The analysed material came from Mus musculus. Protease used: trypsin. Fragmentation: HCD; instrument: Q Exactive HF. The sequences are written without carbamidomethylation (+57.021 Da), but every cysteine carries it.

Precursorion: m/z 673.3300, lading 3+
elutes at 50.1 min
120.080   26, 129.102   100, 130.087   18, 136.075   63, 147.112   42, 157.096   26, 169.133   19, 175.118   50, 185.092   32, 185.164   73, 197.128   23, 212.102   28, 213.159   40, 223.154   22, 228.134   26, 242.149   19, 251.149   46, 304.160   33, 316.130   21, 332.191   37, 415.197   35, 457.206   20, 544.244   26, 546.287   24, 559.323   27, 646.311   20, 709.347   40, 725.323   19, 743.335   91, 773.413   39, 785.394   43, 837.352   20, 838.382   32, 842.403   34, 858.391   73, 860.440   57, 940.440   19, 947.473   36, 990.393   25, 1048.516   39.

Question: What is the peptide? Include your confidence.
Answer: SPMVEQAVQTSSVDNLNAK, probability 99%

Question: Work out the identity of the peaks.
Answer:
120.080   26 [?], 129.102   100 [y1-H2O], 130.087   18 [y1-NH3], 136.075   63 [?], 147.112   42 [y1], 157.096   26 [a2], 169.133   19 [?], 175.118   50 [?], 185.092   32 [b2], 185.164   73 [?], 197.128   23 [?], 212.102   28 [?], 213.159   40 [?], 223.154   22 [?], 228.134   26 [?], 242.149   19 [?], 251.149   46 [?], 304.160   33 [?], 316.130   21 [b3], 332.191   37 [y3], 415.197   35 [b4], 457.206   20 [internal PMVE], 544.244   26 [b5], 546.287   24 [?], 559.323   27 [y5], 646.311   20 [?], 709.347   40 [?], 725.323   19 [b7-H2O], 743.335   91 [b7], 773.413   39 [y7], 785.394   43 [?], 837.352   20 [?], 838.382   32 [?], 842.403   34 [b8], 858.391   73 [?], 860.440   57 [y8], 940.440   19 [?], 947.473   36 [y9], 990.393   25 [?], 1048.516   39 [y10].

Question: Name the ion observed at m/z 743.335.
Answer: The peak at m/z 743.335 is b7: the first 7 residues (SPMVEQA), charge 1+.

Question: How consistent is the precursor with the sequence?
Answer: Calc. m/z 673.3335, error -5.2 ppm.

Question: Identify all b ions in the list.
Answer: b2, b3, b4, b5, b7 and b8.